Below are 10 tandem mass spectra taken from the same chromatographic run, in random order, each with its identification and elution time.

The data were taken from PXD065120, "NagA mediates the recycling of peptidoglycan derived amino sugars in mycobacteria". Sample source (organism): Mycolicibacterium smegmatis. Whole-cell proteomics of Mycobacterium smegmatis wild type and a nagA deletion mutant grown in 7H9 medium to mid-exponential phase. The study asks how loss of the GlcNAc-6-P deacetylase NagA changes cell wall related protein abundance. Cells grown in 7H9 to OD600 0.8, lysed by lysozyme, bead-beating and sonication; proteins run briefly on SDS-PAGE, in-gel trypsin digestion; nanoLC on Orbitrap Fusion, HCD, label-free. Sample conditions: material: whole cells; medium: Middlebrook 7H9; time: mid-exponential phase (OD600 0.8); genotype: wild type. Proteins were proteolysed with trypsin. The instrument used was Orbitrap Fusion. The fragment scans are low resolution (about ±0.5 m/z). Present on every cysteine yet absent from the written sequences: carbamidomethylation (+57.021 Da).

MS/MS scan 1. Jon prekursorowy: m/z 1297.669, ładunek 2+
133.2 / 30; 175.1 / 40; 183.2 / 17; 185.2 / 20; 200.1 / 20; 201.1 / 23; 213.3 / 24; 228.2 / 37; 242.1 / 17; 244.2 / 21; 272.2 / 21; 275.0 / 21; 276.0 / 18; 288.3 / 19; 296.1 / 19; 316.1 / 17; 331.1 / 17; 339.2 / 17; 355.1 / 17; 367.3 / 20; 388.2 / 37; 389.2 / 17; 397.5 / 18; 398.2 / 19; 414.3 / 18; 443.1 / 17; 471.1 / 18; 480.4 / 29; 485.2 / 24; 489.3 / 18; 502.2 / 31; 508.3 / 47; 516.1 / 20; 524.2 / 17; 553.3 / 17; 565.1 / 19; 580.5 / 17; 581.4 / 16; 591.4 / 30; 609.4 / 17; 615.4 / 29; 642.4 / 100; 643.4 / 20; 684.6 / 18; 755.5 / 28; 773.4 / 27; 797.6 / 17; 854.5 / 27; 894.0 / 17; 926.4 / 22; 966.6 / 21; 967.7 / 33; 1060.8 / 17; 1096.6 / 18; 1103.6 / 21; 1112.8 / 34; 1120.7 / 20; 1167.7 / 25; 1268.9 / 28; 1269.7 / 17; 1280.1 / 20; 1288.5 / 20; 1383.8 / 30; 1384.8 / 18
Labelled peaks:
- y_1 +R, 175.1
- y_6, 642.4
- y_7 +L, 755.5
- y_8 +V, 854.5
- y_10 +LE, 1096.6
- y_11 +A, 1167.7
- y_12 +T, 1268.9
- y_13 +D, 1383.8
- b_2 +LS, 201.1
- b_5 +LGH, 508.3
- b_6 +T, 609.4
- b_8 +ST, 797.6
- b_9 +E, 926.4
- y_9-NH3, 966.6
- b_2-H2O, 183.2
- b_3-H2O, 296.1
- b_6-H2O, 591.4
- a_5, 480.4
- y_21 2+ or b_11, 1112.8
- y_6 iso1, 643.4
- y_12 iso1, 1269.7
- y_13 iso1, 1384.8
Suggested sequence: LSLGHTSTEADVDTALEVLPAAVER (99%)
Elution time: 91.8 minutes

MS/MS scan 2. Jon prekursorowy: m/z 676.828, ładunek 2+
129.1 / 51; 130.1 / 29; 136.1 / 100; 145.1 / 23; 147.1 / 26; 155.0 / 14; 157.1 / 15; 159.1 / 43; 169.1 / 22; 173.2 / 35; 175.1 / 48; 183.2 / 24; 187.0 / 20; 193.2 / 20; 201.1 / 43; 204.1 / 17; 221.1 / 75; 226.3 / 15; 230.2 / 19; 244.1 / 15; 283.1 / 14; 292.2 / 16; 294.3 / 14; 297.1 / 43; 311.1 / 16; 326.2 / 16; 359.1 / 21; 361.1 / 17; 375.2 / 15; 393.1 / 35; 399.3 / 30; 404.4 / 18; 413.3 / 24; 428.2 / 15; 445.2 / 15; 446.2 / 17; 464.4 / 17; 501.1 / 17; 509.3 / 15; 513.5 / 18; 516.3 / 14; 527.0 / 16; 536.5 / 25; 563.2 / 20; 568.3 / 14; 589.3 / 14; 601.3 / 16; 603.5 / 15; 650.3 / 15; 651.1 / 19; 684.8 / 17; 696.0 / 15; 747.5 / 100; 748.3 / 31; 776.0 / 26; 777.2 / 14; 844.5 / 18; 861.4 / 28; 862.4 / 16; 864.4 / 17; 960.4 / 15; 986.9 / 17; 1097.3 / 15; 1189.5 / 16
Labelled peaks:
- y_1 +K, 147.1
- y_5, 650.3
- y_6 +P, 747.5
- y_7 +N, 861.4
- y_8 +V, 960.4
- b_2 +YG, 221.1
- b_3 +A, 292.2
- b_4 +T, 393.1
- y_1-H2O, 129.1
- y_4-H2O, 446.2
- b_4-H2O, 375.2
- b_6-NH3, 589.3
- a_2, 193.2
- y_11 or b_11-NH3, 1189.5
- imm W, 159.1
- y_6 iso1, 748.3
- y_7 iso1, 862.4
Suggested sequence: YGATVNPWDTTK (99%)
Elution time: 49.2 minutes

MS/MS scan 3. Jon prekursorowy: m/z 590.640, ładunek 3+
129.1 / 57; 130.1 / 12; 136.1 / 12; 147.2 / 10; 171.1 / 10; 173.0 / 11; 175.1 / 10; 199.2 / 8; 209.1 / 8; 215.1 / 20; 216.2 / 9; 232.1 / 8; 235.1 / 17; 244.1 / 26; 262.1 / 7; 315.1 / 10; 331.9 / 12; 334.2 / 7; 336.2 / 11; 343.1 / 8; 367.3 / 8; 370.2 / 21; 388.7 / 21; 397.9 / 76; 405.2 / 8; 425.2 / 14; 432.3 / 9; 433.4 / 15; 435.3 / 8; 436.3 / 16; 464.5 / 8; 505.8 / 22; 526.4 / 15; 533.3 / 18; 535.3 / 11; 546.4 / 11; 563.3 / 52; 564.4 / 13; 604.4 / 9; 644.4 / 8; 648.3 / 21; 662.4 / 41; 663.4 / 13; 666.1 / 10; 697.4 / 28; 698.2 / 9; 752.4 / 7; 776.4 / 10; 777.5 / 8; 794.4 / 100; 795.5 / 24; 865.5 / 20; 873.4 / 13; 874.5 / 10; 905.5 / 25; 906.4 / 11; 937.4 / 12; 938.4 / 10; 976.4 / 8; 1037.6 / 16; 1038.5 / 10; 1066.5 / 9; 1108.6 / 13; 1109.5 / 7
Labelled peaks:
- y_1 +K, 147.2
- y_2 +D, 262.1
- y_3 +Y, 425.2
- y_6 +GSK, 697.4
- y_7 +P, 794.4
- y_7 2+, 397.9
- y_8 +A, 865.5
- y_8 2+, 433.4
- y_10 +GD, 1037.6
- y_11 +A, 1108.6
- y_12 2+ +V, 604.4
- b_5, 563.3
- b_6 +V, 662.4
- b_6 2+, 331.9
- b_7 2+ +A, 367.3
- b_9 +GD, 905.5
- b_10 +A, 976.4
- y_1-H2O, 129.1
- y_2-H2O, 244.1
- y_7-H2O, 776.4
- b_6-H2O, 644.4
- a_4 or y_13 3+, 436.3
- y_4-H2O or a_5, 535.3
- imm Y, 136.1
- b_5 iso1, 564.4
- b_6 iso1, 663.4
- y_6 iso1, 698.2
- y_7 iso1, 795.5
- b_9 iso1, 906.4
- y_10 iso1, 1038.5
- y_11 iso1, 1109.5
Suggested sequence: KTAYVVAGDAPGSKYDK (99%)
Elution time: 25.0 minutes

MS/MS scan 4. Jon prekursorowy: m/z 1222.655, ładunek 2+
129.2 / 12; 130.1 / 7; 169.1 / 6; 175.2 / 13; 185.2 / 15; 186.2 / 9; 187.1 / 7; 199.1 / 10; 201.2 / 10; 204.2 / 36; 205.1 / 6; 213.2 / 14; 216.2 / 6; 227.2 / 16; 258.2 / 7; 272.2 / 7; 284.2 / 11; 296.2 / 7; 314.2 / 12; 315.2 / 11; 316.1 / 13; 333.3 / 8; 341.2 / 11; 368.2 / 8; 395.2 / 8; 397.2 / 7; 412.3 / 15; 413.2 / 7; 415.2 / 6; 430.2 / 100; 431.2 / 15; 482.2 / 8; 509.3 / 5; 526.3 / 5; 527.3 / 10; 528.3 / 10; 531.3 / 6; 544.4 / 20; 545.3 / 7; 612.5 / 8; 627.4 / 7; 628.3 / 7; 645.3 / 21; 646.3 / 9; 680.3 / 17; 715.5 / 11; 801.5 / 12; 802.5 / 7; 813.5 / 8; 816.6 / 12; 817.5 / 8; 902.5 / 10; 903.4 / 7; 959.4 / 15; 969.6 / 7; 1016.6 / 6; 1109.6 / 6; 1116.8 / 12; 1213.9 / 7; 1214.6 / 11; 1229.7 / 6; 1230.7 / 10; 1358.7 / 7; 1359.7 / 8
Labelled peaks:
- y_2 +GK, 204.2
- y_3 +E, 333.3
- y_4 +P, 430.2
- y_5 +N, 544.4
- y_6 +T, 645.3
- y_8 +GV, 801.5
- y_9 +T, 902.5
- y_15 2+, 816.6
- y_18 2+ +VAD, 959.4
- y_19 2+ +D, 1016.6
- b_2 +LV, 213.2
- b_3 +T, 314.2
- b_8, 813.5
- b_9 +R, 969.6
- b_11 +FL, 1229.7
- b_12 +E, 1358.7
- b_13 2+ +A, 715.5
- y_1-H2O, 129.2
- y_3-NH3, 316.1
- y_4-H2O, 412.3
- y_5-H2O, 526.3
- y_5-NH3, 527.3
- y_6-NH3, 628.3
- b_3-H2O, 296.2
- b_4-H2O, 395.2
- a_2, 185.2
- b_7-H2O or b_12 2+, 680.3
- y_21 2+ or b_10, 1116.8
- prec-H2O 2+, 1213.9
- y_4 iso1, 431.2
- y_5 iso1, 545.3
- y_6 iso1, 646.3
- y_8 iso1, 802.5
- y_9 iso1, 903.4
Suggested sequence: LVTVDVADRFLEALTGVTNPEGK (99%)
Elution time: 107.7 minutes

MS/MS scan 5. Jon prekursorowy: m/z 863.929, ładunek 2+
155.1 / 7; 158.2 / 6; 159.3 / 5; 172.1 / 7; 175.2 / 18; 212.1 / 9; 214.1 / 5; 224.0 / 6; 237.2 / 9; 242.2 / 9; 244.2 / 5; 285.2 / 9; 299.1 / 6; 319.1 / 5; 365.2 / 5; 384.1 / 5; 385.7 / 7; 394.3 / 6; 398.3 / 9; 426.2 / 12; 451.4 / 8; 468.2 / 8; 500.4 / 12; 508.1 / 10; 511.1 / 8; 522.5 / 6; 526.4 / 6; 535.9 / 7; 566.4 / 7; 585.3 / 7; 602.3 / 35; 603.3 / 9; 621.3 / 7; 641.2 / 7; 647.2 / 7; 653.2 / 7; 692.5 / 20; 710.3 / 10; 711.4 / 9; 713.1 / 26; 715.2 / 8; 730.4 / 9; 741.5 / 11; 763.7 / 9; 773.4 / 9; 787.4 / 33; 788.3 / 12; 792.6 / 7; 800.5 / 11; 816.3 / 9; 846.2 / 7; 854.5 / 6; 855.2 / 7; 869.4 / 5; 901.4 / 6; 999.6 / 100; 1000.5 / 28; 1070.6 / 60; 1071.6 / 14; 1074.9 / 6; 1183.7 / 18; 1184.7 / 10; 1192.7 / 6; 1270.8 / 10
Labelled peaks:
- y_1 +R, 175.2
- y_3 +GS, 319.1
- y_5 +PW, 602.3
- y_6 +K, 730.4
- y_7 +G, 787.4
- y_9 +PD, 999.6
- y_9 2+, 500.4
- y_10 +A, 1070.6
- y_10 2+, 535.9
- y_11 +L, 1183.7
- y_12 +S, 1270.8
- y_14 2+ +PG, 713.1
- y_15 2+ +G, 741.5
- y_1-NH3, 158.2
- y_2-H2O, 244.2
- y_5-NH3, 585.3
- b_4-H2O, 285.2
- prec-H2O 2+, 855.2
- y_5 iso1, 603.3
- y_7 iso1, 788.3
- y_9 iso1, 1000.5
- y_10 iso1, 1071.6
- y_11 iso1, 1184.7
Suggested sequence: GSTGPGSLAPDGKPWGSR (99%)
Elution time: 37.6 minutes

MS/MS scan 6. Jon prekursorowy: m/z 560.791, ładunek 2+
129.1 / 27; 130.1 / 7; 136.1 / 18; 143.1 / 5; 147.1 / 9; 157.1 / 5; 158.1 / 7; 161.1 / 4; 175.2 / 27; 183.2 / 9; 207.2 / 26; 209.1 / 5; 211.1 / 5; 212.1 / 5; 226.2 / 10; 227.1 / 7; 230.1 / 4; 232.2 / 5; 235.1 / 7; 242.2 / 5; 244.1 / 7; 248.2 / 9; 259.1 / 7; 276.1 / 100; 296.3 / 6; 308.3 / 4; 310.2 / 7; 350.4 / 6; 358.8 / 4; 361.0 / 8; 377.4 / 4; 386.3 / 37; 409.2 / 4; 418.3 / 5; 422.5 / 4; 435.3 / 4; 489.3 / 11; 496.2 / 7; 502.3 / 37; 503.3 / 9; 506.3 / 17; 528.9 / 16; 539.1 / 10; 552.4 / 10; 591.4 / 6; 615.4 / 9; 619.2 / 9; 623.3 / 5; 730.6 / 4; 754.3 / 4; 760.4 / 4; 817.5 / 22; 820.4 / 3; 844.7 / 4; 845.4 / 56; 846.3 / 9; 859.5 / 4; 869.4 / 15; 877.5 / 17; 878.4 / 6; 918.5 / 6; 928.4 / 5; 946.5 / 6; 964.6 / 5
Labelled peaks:
- y_1 +R, 175.2
- y_2 +T, 276.1
- y_4 +PE, 502.3
- y_5 +I, 615.4
- y_5 2+, 308.3
- y_6 2+ +R, 386.3
- b_2 +AY, 235.1
- b_4 +DR, 506.3
- b_5 +I, 619.2
- b_7 +PE, 845.4
- b_8 +T, 946.5
- y_1-H2O, 157.1
- y_1-NH3, 158.1
- y_2-NH3, 259.1
- y_7-NH3, 869.4
- b_4-NH3, 489.3
- b_8-H2O, 928.4
- a_2, 207.2
- a_8, 918.5
- imm Y, 136.1
- y_4 iso1, 503.3
- b_7 iso1, 846.3
Suggested sequence: AYDRIPETR (99%)
Elution time: 24.4 minutes

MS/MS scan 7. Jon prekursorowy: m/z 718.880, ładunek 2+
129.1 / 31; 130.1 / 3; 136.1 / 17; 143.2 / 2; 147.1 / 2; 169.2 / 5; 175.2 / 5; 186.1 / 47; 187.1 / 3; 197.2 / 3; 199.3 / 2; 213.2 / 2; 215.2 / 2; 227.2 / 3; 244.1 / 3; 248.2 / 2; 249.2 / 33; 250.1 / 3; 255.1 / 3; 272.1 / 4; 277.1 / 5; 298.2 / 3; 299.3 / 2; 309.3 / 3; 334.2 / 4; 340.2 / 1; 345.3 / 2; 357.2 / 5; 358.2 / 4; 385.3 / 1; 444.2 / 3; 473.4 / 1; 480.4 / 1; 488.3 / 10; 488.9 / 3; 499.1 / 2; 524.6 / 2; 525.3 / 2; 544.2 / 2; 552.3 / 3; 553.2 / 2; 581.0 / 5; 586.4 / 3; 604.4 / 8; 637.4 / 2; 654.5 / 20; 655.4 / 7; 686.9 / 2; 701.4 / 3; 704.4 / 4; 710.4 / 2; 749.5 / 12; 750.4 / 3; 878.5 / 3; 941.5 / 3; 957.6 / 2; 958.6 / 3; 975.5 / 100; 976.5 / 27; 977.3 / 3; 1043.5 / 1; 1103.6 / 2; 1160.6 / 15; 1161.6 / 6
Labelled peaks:
- y_1 +R, 175.2
- y_2 +P, 272.1
- y_3 +L, 385.3
- y_5 +SN, 586.4
- y_6 +Y, 749.5
- y_7 +E, 878.5
- y_8 +P, 975.5
- y_8 2+, 488.3
- y_9 2+ +K, 552.3
- y_10 +G, 1160.6
- y_10 2+, 581.0
- b_2 +YI, 277.1
- b_3 +G, 334.2
- y_2-NH3, 255.1
- y_8-H2O, 957.6
- y_8-NH3, 958.6
- b_4-H2O, 444.2
- a_2, 249.2
- y_6 iso1, 750.4
- y_8 iso1, 976.5
- y_10 iso1, 1161.6
Suggested sequence: YIGKPEYSNLPR (99%)
Elution time: 33.3 minutes

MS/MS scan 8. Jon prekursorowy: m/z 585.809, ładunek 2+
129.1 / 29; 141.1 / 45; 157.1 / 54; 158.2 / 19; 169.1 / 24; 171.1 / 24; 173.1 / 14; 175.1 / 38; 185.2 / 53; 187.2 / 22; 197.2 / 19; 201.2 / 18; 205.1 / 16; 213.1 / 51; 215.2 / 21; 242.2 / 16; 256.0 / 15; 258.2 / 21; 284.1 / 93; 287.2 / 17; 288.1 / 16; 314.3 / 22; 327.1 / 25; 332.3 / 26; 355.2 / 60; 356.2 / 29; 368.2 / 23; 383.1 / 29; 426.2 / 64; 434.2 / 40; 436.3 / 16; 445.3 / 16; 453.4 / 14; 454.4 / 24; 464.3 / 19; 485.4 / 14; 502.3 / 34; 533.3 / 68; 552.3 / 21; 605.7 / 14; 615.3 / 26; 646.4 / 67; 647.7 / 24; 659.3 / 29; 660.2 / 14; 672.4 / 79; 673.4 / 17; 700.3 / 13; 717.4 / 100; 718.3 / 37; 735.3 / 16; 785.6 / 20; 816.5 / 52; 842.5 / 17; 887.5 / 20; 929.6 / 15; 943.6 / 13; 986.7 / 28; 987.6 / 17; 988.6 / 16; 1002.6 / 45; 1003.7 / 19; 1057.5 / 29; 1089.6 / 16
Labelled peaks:
- y_1 +R, 175.1
- y_4 +SGD, 434.2
- y_5 +V, 533.3
- y_6 +L, 646.4
- y_7 +A, 717.4
- y_8 +V, 816.5
- y_9 +A, 887.5
- y_10 +D, 1002.6
- y_10 2+, 502.3
- b_2 +AP, 169.1
- b_3 +D, 284.1
- b_4 +A, 355.2
- y_1-H2O, 157.1
- y_7-NH3, 700.3
- b_5-H2O, 436.3
- a_2, 141.1
- a_4, 327.1
- a_5, 426.2
- y_7 iso1, 718.3
- y_10 iso1, 1003.7
Suggested sequence: APDAVALVSGDR (99%)
Elution time: 47.5 minutes

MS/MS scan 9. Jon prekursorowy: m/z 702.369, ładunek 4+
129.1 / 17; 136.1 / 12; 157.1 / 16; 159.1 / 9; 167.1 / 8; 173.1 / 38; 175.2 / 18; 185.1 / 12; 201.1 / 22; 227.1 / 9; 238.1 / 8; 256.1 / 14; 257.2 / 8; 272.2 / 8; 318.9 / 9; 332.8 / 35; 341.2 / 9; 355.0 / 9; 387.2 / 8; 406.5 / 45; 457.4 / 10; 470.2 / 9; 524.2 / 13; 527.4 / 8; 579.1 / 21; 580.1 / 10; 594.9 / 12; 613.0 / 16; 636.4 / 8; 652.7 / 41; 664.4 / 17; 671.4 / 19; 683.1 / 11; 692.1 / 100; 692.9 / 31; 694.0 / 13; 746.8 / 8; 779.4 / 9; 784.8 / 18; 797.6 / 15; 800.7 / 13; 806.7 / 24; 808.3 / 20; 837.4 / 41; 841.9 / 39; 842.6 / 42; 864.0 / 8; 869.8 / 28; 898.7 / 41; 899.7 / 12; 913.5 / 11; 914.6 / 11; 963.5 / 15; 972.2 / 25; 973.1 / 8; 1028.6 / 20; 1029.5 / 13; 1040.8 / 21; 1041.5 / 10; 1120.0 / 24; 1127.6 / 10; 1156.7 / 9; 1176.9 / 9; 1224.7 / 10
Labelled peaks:
- y_1 +R, 175.2
- y_3 +IV, 387.2
- y_4 +H, 524.2
- y_5 +F, 671.4
- y_6 +E, 800.7
- y_7 +L, 913.5
- y_7 2+, 457.4
- y_8 +D, 1028.6
- y_9 +K, 1156.7
- y_9 2+, 579.1
- y_11 2+ +PE, 692.1
- y_14 2+ +GGD, 806.7
- y_15 2+ +A, 841.9
- y_17 2+ +FI, 972.2
- y_18 2+ +H, 1040.8
- y_20 2+ +SA, 1120.0
- y_21 3+ +L, 784.8
- y_22 3+ +A, 808.3
- y_23 3+ +S, 837.4
- y_24 3+ +P, 869.8
- b_2 +LS, 201.1
- y_1-H2O, 157.1
- y_2-H2O, 256.1
- y_14-H2O 2+, 797.6
- a_2, 173.1
- y_16 2+ or y_25 3+, 898.7
- y_8 iso1, 1029.5
Suggested sequence: LSPSALSAHFIAGGDPEKDLEFHIVR (99%)
Elution time: 78.9 minutes

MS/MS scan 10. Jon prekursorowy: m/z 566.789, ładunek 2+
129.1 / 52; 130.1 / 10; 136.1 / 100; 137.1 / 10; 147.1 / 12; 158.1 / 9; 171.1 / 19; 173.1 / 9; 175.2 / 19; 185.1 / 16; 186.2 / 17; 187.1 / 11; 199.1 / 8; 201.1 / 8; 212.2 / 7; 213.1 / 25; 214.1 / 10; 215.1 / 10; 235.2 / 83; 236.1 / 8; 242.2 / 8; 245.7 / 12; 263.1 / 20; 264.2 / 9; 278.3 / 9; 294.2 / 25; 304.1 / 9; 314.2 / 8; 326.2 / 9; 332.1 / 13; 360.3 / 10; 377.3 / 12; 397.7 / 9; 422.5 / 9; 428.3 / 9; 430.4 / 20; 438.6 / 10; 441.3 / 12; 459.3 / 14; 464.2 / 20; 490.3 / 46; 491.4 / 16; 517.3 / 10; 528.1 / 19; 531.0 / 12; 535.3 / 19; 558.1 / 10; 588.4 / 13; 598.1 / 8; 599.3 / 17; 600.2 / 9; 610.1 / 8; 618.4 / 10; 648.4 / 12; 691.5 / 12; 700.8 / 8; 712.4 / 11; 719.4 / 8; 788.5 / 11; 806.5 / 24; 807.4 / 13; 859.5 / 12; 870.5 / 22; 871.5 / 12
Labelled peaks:
- y_1 +K, 147.1
- y_2 +M[Oxidation], 294.2
- y_3 +F, 441.3
- y_4 +S, 528.1
- y_5 +A, 599.3
- y_6 +L, 712.4
- y_8 +SA, 870.5
- b_2 +VY, 263.1
- y_1-H2O, 129.1
- b_3-H2O, 332.1
- a_2, 235.2
- y_9 2+ or b_5-NH3, 517.3
- prec-H2O 2+, 558.1
- imm Y, 136.1
- y_8 iso1, 871.5
Suggested sequence: VYSALASFM[Oxidation]K (99%)
Elution time: 50.9 minutes